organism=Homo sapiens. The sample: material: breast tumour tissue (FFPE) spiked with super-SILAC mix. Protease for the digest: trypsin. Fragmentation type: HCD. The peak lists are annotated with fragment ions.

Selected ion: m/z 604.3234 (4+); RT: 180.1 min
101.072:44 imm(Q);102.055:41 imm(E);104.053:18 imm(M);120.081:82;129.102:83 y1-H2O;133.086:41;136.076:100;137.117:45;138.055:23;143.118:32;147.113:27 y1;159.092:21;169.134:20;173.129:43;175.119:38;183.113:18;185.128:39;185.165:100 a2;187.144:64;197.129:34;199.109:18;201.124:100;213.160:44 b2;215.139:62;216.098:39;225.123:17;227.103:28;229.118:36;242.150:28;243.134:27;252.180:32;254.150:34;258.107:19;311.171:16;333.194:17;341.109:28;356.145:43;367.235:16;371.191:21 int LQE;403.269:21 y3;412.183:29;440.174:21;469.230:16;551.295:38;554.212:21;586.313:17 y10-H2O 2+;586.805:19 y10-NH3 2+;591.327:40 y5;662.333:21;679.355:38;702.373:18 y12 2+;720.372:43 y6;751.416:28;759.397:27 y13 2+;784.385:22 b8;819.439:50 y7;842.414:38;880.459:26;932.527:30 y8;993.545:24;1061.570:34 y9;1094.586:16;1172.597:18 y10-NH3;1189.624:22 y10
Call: VIQGDGVDINTLQEIVEGMKQK - firm, 99%
PTMs: none
Calculated monoisotopic mass: 2413.2523 Da
Precursor error: +5.1 ppm
Species: Homo sapiens
Measured neutral mass: 2413.264 Da